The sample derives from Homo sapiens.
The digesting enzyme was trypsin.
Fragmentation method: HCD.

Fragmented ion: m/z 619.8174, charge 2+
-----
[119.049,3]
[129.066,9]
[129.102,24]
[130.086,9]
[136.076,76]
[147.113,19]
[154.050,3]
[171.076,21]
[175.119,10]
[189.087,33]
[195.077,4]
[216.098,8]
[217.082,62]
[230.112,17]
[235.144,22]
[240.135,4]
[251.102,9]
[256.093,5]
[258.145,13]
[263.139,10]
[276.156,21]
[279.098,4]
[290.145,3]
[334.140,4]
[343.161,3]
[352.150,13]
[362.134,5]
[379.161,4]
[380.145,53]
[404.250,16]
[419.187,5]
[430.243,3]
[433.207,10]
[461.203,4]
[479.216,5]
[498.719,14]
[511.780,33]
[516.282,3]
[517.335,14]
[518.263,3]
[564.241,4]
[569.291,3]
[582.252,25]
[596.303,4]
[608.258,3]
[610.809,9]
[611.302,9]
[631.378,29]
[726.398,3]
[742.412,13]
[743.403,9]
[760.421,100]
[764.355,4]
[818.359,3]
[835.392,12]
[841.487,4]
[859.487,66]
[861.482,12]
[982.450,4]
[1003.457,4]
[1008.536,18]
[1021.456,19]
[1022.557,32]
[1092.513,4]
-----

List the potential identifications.
TN(deam)YVENLKEK - confident, 99%

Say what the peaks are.
147.11 = y1+, 276.16 = y2+, 404.25 = y3+, 517.34 = y4+, 631.38 = y5+, 760.42 = y6+, 859.49 = y7+, 1022.56 = y8+, 511.78 = y8++, 569.29 = y9++, 217.08 = b2+, 380.15 = b3+, 479.22 = b4+, 608.26 = b5+, 1092.51 = b9+, 129.10 = y1-H2O+, 130.09 = y1-NH3+, 258.15 = y2-H2O+, 742.41 = y6-H2O+, 362.13 = b3-H2O+, 461.20 = b4-H2O+, 818.36 = b7-NH3+, 189.09 = a2+, 352.15 = a3+, 610.81 = p-H2O++, 611.30 = p-NH3++, 235.14 = internal YV-CO, 251.10 = internal N(deam)Y-CO, 263.14 = internal YV, 279.10 = internal N(deam)Y, 343.16 = internal VEN, 136.08 = imm(Y)

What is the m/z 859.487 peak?
The ion observed at m/z 859.487 is y7+. It represents the last 7 residues (VENLKEK), charge 1+.

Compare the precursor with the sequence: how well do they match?
Theory gives m/z 619.8168; the error is then +1.0 ppm.

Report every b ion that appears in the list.
b2, b3, b4, b5 and b9.

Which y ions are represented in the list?
y1, y2, y3, y4, y5, y6, y7, y8 and y9.